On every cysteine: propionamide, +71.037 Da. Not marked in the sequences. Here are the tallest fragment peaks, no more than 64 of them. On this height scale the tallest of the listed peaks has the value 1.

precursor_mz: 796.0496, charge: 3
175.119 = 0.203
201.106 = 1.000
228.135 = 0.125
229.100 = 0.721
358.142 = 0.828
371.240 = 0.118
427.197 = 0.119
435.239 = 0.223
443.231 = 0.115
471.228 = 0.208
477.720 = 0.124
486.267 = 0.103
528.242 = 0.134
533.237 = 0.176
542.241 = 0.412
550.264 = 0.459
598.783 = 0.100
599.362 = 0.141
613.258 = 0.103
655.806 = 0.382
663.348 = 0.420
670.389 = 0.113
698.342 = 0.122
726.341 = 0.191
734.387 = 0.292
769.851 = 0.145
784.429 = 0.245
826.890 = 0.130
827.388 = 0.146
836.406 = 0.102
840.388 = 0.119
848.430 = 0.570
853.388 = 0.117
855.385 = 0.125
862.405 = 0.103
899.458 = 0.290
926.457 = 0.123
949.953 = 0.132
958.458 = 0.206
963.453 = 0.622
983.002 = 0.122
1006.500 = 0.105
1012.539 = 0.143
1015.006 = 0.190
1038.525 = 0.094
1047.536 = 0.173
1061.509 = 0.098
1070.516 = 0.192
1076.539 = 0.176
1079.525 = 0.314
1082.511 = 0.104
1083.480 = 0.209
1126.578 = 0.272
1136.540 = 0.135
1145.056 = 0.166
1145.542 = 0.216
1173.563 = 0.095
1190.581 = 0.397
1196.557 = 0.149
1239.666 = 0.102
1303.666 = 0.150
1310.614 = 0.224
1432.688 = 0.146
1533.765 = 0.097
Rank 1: PMEISGTHTEINLDNAIDM[Oxidation]IR [secure, 99%]
PTMs: oxidation on M19
Share of listed intensity explained: 87%
Backbone bonds with an ion: 16 of 20
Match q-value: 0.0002
Protein match: NAD(P) transhydrogenase, mitochondrial (NNT, P11024)
Organism: Bos taurus
Fragment matches:
| m/z | ion |
|---|---|
| 175.119 | y(1) |
| 435.239 | y(3) |
| 550.264 | y(4) |
| 663.348 | y(5) |
| 734.387 | y(6) |
| 848.430 | y(7) |
| 963.453 | y(8) |
| 1076.539 | y(9) |
| 1190.581 | y(10) |
| 1303.666 | y(11) |
| 1533.765 | y(13) |
| 958.458 | y(17) 2+ |
| 1015.006 | y(18) 2+ |
| 1079.525 | y(19) 2+ |
| 1145.056 | y(20) 2+ |
| 229.100 | b(2) |
| 358.142 | b(3) |
| 471.228 | b(4) |
| 853.388 | b(8) |
| 427.197 | b(8) 2+ |
| 477.720 | b(9) 2+ |
| 1083.480 | b(10) |
| 542.241 | b(10) 2+ |
| 1196.557 | b(11) |
| 598.783 | b(11) 2+ |
| 1310.614 | b(12) |
| 655.806 | b(12) 2+ |
| 769.851 | b(14) 2+ |
| 826.890 | b(15) 2+ |
| 862.405 | b(16) 2+ |
| 371.240 | y(3)-CH4SO |
| 486.267 | y(4)-CH4SO |
| 533.237 | y(4)-NH3 |
| 670.389 | y(6)-CH4SO |
| 784.429 | y(7)-CH4SO |
| 899.458 | y(8)-CH4SO |
| 1012.539 | y(9)-CH4SO |
| 1126.578 | y(10)-CH4SO |
| 1173.563 | y(10)-NH3 |
| 1239.666 | y(11)-CH4SO |
| 827.388 | y(14)-NH3 2+ |
| 926.457 | y(17)-CH4SO 2+ |
| 949.953 | y(17)-NH3 2+ |
| 983.002 | y(18)-CH4SO 2+ |
| 1006.500 | y(18)-NH3 2+ |
| 1070.516 | y(19)-H2O 2+ |
| 1136.540 | y(20)-NH3 2+ |
| 201.106 | a(2) |
| 443.231 | a(4) |
| 228.135 | IN internal |

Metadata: Sample source (organism): Bos taurus. The sample: strain: German Holstein; material: kidney cortex and medulla; medium: total mixed ration, 15% crude protein. Digestion: trypsin. The instrument was Q Exactive HF.